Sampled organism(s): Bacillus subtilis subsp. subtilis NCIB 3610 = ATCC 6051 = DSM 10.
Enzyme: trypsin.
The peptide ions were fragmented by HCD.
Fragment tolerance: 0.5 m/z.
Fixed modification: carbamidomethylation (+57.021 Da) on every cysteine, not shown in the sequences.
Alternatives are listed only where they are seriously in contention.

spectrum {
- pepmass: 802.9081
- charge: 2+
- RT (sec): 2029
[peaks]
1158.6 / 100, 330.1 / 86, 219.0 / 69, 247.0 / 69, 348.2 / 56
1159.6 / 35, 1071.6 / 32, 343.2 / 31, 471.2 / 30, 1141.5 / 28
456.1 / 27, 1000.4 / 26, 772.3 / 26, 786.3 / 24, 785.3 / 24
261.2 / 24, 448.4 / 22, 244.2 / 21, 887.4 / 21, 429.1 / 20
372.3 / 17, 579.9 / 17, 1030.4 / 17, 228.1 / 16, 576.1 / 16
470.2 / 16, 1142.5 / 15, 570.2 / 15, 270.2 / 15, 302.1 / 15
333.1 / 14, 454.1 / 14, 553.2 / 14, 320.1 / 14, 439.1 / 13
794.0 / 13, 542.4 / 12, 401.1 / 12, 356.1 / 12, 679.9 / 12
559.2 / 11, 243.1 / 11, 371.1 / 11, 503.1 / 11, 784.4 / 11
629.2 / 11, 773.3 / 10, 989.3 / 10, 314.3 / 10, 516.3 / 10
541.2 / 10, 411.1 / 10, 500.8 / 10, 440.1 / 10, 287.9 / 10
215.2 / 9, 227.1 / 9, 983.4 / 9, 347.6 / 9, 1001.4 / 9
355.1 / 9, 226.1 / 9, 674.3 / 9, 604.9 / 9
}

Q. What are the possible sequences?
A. DMTVSAIDRLNQNK
Conf.: very strong, 99%
Other candidates: none found

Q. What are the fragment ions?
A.
m/z 219.0: a2
m/z 243.1: y2-H2O
m/z 244.2: y2-NH3
m/z 247.0: b2
m/z 261.2: y2
m/z 320.1: a3
m/z 330.1: b3-H2O
m/z 348.2: b3
m/z 371.1: y3-H2O
m/z 429.1: b4-H2O
m/z 500.8: y8^2
m/z 503.1: y4
m/z 516.3: b5-H2O
m/z 579.9: y10^2
m/z 679.9: y12^2
m/z 772.3: y6
m/z 773.3: y6 isotope
m/z 794.0: precursor-H2O^2
m/z 887.4: y7
m/z 989.3: b9
m/z 1000.4: y8
m/z 1001.4: y8 isotope
m/z 1071.6: y9
m/z 1141.5: y10-NH3
m/z 1142.5: y10-NH3 isotope
m/z 1158.6: y10
m/z 1159.6: y10 isotope